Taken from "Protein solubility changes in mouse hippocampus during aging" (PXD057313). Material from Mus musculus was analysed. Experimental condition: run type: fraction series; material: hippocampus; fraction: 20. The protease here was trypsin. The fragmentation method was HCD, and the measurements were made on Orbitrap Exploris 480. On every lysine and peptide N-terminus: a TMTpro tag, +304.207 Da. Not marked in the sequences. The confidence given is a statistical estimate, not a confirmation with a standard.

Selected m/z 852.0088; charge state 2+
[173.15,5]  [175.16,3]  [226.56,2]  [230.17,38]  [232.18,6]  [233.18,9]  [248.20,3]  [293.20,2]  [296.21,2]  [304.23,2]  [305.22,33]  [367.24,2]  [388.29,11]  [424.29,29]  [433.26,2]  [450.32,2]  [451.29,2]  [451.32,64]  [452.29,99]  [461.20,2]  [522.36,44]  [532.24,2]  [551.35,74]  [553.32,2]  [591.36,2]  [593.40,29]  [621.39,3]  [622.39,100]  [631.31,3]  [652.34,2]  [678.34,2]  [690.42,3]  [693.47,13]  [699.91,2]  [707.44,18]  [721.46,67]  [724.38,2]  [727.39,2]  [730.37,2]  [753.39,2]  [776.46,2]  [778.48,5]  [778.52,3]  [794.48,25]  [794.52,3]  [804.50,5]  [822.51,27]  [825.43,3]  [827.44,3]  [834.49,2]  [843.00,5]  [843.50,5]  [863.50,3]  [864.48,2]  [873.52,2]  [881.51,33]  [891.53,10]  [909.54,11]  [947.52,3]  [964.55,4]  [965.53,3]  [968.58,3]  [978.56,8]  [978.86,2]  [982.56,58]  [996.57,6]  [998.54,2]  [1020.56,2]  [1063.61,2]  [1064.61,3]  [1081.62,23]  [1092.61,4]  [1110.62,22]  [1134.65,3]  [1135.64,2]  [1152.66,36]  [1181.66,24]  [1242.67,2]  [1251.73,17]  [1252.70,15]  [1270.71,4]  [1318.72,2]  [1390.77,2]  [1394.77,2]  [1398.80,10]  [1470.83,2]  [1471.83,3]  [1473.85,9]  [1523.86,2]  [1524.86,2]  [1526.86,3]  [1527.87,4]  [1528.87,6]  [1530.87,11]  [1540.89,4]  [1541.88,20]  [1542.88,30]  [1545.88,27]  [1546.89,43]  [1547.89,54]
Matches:
* FVAVTSSNAAK (prob. 99%)
Explained intensity: 71%
Bonds covered: 10 of 10
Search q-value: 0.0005
From protein: Dihydropyrimidinase-related protein 5 (Dpysl5, Q9EQF6)
Protein positions: 373-383
Protein's organism: Mus musculus
Measured neutral mass: 1702.003 Da
Ion assignments:
451.32: y1
522.36: y2
593.40: y3
707.44: y4
794.48: y5
881.51: y6
982.56: y7
1081.62: y8
1152.66: y9
1251.73: y10
452.29: b1
551.35: b2
622.39: b3
721.46: b4
822.51: b5
909.54: b6
996.57: b7
1110.62: b8
1181.66: b9
1252.70: b10
690.42: y4-NH3
776.46: y5-H2O
863.50: y6-H2O
864.48: y6-NH3
964.55: y7-H2O
965.53: y7-NH3
1063.61: y8-H2O
1134.65: y9-H2O
1135.64: y9-NH3
804.50: b5-H2O
891.53: b6-H2O
978.56: b7-H2O
1092.61: b8-H2O
424.29: a1
693.47: a4
794.52: a5
968.58: a7
843.00: precursor-H2O^2
843.50: precursor-NH3^2
305.22: tag ion
1064.61: y8-H2O isotope